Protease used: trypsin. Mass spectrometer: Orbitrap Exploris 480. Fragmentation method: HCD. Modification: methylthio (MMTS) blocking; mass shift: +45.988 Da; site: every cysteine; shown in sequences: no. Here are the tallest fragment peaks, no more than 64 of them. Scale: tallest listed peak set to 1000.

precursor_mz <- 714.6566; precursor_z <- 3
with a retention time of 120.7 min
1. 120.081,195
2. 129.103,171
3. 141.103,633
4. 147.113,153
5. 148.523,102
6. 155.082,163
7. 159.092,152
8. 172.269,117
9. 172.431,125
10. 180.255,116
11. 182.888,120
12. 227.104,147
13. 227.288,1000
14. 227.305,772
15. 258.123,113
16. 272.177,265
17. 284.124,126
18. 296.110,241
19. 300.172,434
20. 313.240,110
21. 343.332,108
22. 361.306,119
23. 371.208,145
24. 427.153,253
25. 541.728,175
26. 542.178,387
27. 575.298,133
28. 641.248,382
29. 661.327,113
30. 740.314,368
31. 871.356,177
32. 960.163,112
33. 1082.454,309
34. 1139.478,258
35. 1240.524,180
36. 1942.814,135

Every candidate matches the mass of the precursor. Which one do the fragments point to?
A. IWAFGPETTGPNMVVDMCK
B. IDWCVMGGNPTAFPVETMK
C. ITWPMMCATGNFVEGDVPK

Best fit: A
Matches (b and y ions) = 14 for A, 1 for B and 1 for C.

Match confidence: high, 99%
Fragment ions: 300.172 b2, 542.178 y4, 641.248 y5, 740.314 y6, 1082.454 y9, 272.177 a2, 1139.478 y10, 427.153 y3, 296.110 y2, 120.081 imm. F, 1240.524 y11, 871.356 y7, 541.728 y9 2+, 129.103 y1-H2O, 155.082 internal GP, 147.113 y1, 159.092 imm. W, 227.104 internal PE, 371.208 b3, 575.298 b5, 284.124 internal GPE, 258.123 internal WA